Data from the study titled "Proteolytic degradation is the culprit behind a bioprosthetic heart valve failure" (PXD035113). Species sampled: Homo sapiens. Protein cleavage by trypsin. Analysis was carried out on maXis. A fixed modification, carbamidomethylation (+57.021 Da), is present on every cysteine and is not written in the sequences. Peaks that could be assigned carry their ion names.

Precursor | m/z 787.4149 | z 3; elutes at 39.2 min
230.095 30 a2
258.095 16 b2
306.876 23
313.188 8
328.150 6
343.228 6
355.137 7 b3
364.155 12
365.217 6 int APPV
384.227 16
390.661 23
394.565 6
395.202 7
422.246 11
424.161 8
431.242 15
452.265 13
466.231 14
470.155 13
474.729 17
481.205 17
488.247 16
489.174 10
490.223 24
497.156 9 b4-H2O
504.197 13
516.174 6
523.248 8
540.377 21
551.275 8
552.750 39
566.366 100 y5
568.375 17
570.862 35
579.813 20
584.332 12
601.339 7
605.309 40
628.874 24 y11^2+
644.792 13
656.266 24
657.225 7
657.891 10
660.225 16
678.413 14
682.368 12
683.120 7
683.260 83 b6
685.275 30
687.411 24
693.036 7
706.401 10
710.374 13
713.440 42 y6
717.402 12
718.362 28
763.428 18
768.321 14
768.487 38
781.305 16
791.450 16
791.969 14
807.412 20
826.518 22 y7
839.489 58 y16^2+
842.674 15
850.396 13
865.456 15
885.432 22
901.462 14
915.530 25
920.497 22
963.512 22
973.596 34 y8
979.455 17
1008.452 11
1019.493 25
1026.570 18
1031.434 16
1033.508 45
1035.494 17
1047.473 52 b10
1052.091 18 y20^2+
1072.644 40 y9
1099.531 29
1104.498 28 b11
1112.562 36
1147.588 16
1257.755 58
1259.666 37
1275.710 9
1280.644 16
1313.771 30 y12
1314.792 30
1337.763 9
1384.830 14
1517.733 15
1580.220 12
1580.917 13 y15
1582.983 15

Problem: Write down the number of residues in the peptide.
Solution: It contains 22 residues.

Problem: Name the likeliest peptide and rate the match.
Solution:
* CPPCPAPPVAGPSVFLFPPKPK - secure

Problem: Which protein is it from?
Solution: Immunoglobulin heavy constant gamma 2 (IGHG2, P01859), residues 106 to 127.

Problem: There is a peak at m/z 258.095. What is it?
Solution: What appears at m/z 258.095 is b2, namely the first 2 residues (CP), charge 1+.

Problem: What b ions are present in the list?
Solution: b2, b3, b6, b10 and b11.

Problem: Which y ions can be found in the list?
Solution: y5, y6, y7, y8, y9, y11, y12, y15, y16 and y20.